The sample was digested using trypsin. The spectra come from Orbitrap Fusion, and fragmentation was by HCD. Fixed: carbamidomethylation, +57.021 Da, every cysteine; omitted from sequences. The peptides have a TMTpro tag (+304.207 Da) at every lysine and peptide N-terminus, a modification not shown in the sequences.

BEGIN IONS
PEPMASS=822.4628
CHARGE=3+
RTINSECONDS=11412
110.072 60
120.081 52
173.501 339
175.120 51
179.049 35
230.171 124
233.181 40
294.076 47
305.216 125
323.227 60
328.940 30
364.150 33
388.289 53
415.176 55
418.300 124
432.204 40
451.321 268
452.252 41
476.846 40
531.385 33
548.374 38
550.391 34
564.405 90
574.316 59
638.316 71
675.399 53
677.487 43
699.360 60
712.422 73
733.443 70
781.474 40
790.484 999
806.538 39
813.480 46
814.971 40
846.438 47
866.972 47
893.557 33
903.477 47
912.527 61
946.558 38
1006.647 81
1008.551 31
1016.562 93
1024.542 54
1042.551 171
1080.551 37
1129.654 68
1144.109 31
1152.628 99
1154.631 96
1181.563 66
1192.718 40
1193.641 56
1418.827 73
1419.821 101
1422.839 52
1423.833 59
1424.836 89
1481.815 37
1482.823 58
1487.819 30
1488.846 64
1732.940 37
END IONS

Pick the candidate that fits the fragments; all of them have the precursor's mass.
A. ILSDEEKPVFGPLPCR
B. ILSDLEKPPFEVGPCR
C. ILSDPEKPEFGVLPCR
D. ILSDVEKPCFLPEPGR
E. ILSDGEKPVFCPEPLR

A, ILSDEEKPVFGPLPCR.

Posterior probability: 0.99
Assigned peaks: y(1) +R (175.120), y(3) +PC (432.204), y(6) +GPL (699.360), y(7) +F (846.438), y(9) +PV (1042.551), y(12) +EEK (1732.940), y(12)++ (866.972), y(15)++ +LSD (1024.542), b(1) +I (418.300), b(2) +L (531.385), b(4) +SD (733.443), b(7) +EEK (1423.833), b(7)++ (712.422), b(11)++ (912.527), y(3)-NH3 (415.176), imm. F (120.081), cleaved tag (305.216), b(7) iso1 (1424.836)
Looks chimeric with: M(+15.99)ADLSELLK [z=2] - y(1) (451.321), y(2) (564.405), b(3) (638.316), y(3) (677.487), y(4) (806.538), y(6) (1006.647), y(8) (1192.718), b(8) (1193.641)